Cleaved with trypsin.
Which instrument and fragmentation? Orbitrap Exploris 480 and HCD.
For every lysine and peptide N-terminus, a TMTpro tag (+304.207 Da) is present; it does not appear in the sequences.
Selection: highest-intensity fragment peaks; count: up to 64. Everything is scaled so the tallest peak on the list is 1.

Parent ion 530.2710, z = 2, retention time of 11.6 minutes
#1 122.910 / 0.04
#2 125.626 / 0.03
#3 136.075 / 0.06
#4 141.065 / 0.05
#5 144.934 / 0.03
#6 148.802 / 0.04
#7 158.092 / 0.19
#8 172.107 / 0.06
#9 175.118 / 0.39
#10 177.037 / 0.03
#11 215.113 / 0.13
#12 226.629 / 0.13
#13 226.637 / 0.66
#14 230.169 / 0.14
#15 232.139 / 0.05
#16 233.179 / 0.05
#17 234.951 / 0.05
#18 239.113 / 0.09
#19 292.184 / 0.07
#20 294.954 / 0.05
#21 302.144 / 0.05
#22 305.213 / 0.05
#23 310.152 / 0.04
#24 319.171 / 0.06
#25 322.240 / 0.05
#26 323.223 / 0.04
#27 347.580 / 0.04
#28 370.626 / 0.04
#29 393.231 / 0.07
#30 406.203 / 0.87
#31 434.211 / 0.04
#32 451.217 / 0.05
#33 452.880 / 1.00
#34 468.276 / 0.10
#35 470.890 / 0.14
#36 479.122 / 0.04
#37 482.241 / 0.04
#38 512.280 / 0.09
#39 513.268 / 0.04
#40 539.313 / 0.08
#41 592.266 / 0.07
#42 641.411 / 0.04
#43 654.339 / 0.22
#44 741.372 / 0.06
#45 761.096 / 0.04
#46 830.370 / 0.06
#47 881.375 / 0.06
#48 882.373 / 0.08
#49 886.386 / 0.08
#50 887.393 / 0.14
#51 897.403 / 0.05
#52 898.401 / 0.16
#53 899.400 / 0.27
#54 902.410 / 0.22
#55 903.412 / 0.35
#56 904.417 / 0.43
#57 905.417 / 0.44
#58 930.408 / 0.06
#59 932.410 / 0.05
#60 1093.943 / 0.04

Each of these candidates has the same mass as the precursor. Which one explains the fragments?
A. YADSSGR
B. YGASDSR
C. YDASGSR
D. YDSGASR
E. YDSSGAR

The answer is YADSSGR, option A.

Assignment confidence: confident
Explained peaks:
y1: 175.118
y2: 232.139
y3: 319.171
y4: 406.203
y6: 592.266
b1: 468.276
b2: 539.313
b3: 654.339
b4: 741.372
y1-NH3: 158.092
y2-NH3: 215.113
y3-NH3: 302.144
Imm-Y: 136.075
cleaved tag: 305.213